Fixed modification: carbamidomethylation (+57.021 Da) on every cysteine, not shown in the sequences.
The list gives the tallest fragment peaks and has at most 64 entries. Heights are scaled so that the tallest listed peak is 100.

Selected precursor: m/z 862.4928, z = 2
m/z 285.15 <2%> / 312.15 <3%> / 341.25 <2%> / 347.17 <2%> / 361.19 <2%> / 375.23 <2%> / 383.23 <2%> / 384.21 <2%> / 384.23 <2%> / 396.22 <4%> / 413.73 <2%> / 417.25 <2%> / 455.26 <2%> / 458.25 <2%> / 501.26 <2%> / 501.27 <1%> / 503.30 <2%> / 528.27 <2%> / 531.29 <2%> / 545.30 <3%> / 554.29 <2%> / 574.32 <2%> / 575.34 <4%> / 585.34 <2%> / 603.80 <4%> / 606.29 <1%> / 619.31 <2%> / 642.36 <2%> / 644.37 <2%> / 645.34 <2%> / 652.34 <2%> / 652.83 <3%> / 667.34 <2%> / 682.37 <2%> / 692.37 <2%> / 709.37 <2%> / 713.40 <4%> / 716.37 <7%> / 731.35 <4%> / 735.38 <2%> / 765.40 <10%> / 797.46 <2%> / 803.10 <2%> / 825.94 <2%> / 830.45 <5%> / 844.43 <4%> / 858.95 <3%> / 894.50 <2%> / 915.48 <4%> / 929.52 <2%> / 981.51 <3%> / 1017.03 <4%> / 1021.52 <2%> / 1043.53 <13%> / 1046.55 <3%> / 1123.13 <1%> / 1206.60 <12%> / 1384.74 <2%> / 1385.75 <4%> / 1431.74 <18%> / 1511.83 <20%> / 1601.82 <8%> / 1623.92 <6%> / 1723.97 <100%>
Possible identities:
  VIKPDELVWVVVGDR (probable, 90%)
Calculated monoisotopic mass: 1722.9669 Da
Intensity explained: 43%
Cleavages seen: 8 of 14
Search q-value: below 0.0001
Organism: Caulobacter vibrioides
Residues the ladder does not order: V1-I2, P4-E6, G13-R15
Ions assigned:
b3	341.25
y3	347.17
y5-NH3	528.27
y5	545.30
y6	644.37
b6	682.37
y12^2	692.37
y7	830.45
y8	929.52
y13	1511.83
parent	1723.97
Likely also present: KGLSDETLAQYPLAGGVFAVPVDVAGQPQHEVR, charge 4, m/z 862.95; its peaks: b7 731.35, y6 765.40, b8 844.43, b9 915.48, y9 1021.52, b10 1043.53, b11 1206.60, y13 1431.74, b16 1601.82

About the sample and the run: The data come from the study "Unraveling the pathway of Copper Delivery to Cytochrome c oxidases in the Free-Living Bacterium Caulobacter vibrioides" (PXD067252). The sample is from Caulobacter vibrioides NA1000. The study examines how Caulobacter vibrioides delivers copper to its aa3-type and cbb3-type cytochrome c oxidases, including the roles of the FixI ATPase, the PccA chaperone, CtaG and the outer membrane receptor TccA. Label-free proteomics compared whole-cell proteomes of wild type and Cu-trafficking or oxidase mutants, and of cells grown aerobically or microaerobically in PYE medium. Recorded for this sample: strain: NA1000; material: whole cells. Protein cleavage by trypsin. The measurements were made on timsTOF Pro.